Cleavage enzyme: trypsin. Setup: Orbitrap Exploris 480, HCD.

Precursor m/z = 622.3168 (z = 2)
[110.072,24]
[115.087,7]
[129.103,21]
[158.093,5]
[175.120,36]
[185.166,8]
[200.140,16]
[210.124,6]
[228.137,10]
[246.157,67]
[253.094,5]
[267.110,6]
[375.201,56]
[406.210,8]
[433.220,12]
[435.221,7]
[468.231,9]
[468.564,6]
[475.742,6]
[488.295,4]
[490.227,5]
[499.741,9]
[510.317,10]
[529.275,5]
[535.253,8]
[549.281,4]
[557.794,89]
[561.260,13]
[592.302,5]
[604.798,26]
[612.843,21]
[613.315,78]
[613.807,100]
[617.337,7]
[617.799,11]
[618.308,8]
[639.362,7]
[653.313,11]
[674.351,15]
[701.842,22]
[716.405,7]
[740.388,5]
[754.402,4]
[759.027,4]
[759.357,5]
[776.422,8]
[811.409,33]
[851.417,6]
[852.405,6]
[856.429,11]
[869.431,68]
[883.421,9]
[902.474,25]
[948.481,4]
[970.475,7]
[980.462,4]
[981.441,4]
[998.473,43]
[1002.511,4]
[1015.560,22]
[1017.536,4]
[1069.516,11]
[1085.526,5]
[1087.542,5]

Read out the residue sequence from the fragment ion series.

Precursor: m/z 622.3168; charge: 2+; neutral mass: 1242.619 Da.

From the C-terminus, the y series, with water plus one proton (19.018) as its origin:
y1 175.120: +156.102 = R
y2 246.157: +71.037 = A
y3 375.201: +129.044 = E
y4 490.227: +115.026 = D
y5 561.260: +71.033 = A
y6 674.351: +113.091 = L/I
y7 811.409: +137.058 = H
Interval from the last y ion to the full peptide (MH+): 432.22 = a stretch that the mass alone does not identify

Reading the b ions from the N-terminus, with a proton (1.007) as the start:
b? 433.220: +432.213 = a stretch that the mass alone does not identify
b? 754.402: +321.182 = a stretch that the mass alone does not identify
b? 869.431: +115.029 = D
b? 998.473: +129.042 = E
b? 1069.516: +71.043 = A
Mass difference, last b ion to MH+ minus H2O: 156.10 = R

These steps get as far as [gap 432.213]HLADEAR, leaving the gaps open. L stands for leucine or isoleucine, which have the same mass.

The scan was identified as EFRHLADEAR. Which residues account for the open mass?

- EFR: calculated 432.212, observed 432.213
Total: 1242.611 Da calculated, 1242.619 Da from the precursor.

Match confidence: 99%
Fragment assignments:
175.120 y1
246.157 y2
375.201 y3
490.227 y4
561.260 y5
674.351 y6
811.409 y7
406.210 y7^2
557.794 y9^2
433.220 b3
754.402 b6
869.431 b7
435.221 b7^2
998.473 b8
499.741 b8^2
1069.516 b9
158.093 y1-NH3
475.742 y8-NH3^2
549.281 y9-NH3^2
851.417 b7-H2O
852.405 b7-NH3
980.462 b8-H2O
981.441 b8-NH3
970.475 a8
613.315 prec-H2O^2
613.807 prec-NH3^2
110.072 immonium H
Likely interfering peptide: QVIGEVEAGGKR [z=2] - b2 228.137, y5 488.295, y6 617.337, y7 716.405, y9 902.474, y10 1015.560